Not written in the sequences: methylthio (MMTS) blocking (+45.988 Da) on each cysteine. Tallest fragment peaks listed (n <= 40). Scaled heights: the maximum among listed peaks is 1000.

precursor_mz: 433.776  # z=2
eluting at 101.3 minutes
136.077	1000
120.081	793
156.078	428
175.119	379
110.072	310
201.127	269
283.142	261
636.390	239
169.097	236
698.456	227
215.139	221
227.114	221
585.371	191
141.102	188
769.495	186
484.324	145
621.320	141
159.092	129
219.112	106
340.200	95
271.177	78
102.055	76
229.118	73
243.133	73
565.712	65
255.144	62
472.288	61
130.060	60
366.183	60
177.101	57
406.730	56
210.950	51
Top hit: PAITPVIR (99%)
Calculated monoisotopic mass: 865.5385 Da
Cleavages seen: 5 of 7
Protein match: chymotrypsin (LOC121106428, H9KYN7)
Protein positions: 28-35
Neutral mass: 865.537 Da
Cleavage: one end was not made by the enzyme
Fragment matches:
136.077	1000 [unknown]
120.081	793 [unknown]
156.078	428 [unknown]
175.119	379 [y1]
110.072	310 [unknown]
201.127	269 [unknown]
283.142	261 [unknown]
636.390	239 [unknown]
169.097	236 [b2]
698.456	227 [y6]
215.139	221 [unknown]
227.114	221 [unknown]
585.371	191 [y5]
141.102	188 [a2]
769.495	186 [y7]
484.324	145 [y4]
621.320	141 [unknown]
159.092	129 [unknown]
219.112	106 [unknown]
340.200	95 [unknown]
271.177	78 [y2-NH3]
102.055	76 [unknown]
229.118	73 [unknown]
243.133	73 [unknown]
565.712	65 [unknown]
255.144	62 [unknown]
472.288	61 [unknown]
130.060	60 [unknown]
366.183	60 [unknown]
177.101	57 [unknown]
406.730	56 [unknown]
210.950	51 [unknown]

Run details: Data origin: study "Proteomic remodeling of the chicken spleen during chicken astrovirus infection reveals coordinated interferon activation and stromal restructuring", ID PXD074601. The sample material stems from Gallus gallus. Experimental condition: strain: specific-pathogen-free White Leghorn; material: spleen; time: 4 days post-infection. Peptides were generated by digestion with trypsin. The spectra were recorded on Q Exactive.